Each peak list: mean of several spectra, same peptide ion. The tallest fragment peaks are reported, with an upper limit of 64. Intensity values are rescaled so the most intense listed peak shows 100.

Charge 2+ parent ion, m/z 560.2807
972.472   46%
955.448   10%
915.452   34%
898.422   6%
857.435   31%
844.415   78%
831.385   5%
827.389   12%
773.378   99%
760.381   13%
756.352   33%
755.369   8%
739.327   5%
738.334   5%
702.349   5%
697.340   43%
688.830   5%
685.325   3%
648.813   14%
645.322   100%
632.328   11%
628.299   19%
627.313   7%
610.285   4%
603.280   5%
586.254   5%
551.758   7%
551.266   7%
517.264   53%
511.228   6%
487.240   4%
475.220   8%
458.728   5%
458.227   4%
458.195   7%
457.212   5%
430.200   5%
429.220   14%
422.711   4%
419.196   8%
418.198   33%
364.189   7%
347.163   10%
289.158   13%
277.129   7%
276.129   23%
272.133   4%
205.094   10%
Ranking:
1. FGAAQQVENR | 99%
PTMs: none; Calculated monoisotopic mass: 1118.5469 Da; Bonds covered: 8 of 9
Fragment assignments: b2 205.09 | y2-NH3 272.13 | b3 276.13 | b3 isotope 277.13 | y2 289.16 | b4 347.16 | y3 418.20 | y3 isotope 419.20 | y7++ 422.71 | b5-H2O 457.21 | b5-NH3 458.20 | y8++ 458.23 | y8++ isotope 458.73 | b5 475.22 | y4 517.26 | prec-H2O++ 551.27 | prec-NH3++ 551.76 | b6-NH3 586.25 | b6 603.28 | y5-H2O 627.31 | y5-NH3 628.30 | y5 645.32 | b7-NH3 685.33 | b7 702.35 | y6-H2O 755.37 | y6-NH3 756.35 | y6 773.38 | y7-NH3 827.39 | b8 831.39 | y7 844.42 | y8-NH3 898.42 | y8 915.45 | y9-NH3 955.45 | y9 972.47

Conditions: The sample was taken from Zea mays. Spectra were acquired by CID fragmentation.